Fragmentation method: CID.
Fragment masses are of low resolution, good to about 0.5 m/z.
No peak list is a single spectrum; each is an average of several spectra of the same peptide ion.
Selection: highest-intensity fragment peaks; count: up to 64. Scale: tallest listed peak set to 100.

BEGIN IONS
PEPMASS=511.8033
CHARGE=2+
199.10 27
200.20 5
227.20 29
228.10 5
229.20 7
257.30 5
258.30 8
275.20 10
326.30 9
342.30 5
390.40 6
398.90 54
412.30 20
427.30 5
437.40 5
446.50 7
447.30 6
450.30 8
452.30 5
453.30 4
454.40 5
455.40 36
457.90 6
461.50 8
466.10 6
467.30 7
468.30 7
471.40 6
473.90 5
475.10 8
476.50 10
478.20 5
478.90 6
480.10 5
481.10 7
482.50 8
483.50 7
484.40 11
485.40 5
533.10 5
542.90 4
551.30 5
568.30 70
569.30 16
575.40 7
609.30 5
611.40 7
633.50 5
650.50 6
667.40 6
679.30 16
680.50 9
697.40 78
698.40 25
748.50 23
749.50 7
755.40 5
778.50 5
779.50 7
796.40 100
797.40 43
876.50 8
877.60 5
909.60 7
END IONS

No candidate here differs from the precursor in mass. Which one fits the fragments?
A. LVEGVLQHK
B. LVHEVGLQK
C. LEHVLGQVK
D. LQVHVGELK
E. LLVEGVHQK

Answer E: LLVEGVHQK.

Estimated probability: 99%
Peak assignments:
a2 199.10
b2 227.20
y2 275.20
b3 326.30
y7++ 398.90
y3 412.30
a4 427.30
b4-H2O 437.40
b4 or y8++ 455.40
y5-NH3 551.30
y5 568.30
y5 M+1 569.30
b6 611.40
y6-H2O 679.30
y6 697.40
y6 M+1 698.40
b7 748.50
b7 M+1 749.50
y7-H2O 778.50
y7-NH3 779.50
y7 796.40
y7 M+1 797.40
b8 876.50
b8 M+1 877.60
y8 909.60